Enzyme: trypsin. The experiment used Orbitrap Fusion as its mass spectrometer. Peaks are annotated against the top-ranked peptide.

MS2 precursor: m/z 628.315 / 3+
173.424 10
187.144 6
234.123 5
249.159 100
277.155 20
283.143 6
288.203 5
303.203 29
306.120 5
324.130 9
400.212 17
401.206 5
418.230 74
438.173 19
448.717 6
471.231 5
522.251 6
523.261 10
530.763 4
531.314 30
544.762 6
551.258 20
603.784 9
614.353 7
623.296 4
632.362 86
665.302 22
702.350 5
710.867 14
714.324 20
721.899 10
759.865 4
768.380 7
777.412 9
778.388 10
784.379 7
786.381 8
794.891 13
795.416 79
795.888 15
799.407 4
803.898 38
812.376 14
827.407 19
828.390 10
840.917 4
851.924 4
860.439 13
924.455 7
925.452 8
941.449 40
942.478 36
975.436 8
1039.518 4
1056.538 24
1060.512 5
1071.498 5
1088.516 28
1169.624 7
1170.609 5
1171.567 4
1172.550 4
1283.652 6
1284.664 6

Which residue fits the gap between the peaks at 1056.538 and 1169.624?
That is a gap of 113.086, so it matches leucine or isoleucine (L/I) (residue mass 113.084).

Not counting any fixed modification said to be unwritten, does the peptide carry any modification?
No modification to report.

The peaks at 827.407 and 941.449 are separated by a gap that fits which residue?
The separation is 114.042, consistent with asparagine (N) at residue mass 114.043.

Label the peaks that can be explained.
303.20 (y3) | 418.23 (y4) | 531.31 (y5) | 632.36 (y6) | 1056.54 (y9) | 1169.62 (y10) | 710.87 (y12(2+)) | 768.38 (y13(2+)) | 803.90 (y14(2+)) | 860.44 (y15(2+)) | 277.16 (b2) | 714.32 (b6) | 827.41 (b7) | 941.45 (b8) | 471.23 (b8(2+)) | 1088.52 (b9) | 544.76 (b9(2+)) | 401.21 (y4-NH3) | 614.35 (y6-H2O) | 777.41 (y7-H2O) | 1039.52 (y9-NH3) | 702.35 (y12-NH3(2+)) | 759.87 (y13-NH3(2+)) | 794.89 (y14-H2O(2+)) | 851.92 (y15-NH3(2+)) | 1071.50 (b9-NH3) | 249.16 (a2) | 799.41 (a7) | 324.13 (internal-ADH) | 438.17 (internal-ADHN)

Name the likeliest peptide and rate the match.
YIADHNINFYTIDGVK, probability 0.99

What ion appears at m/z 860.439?
The identity of the m/z 860.439 peak is y15(2+): the last 15 residues (IADHNINFYTIDGVK), charge 2+.

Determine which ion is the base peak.
m/z 249.159: a2, the first 2 residues (YI), charge 1+, minus CO.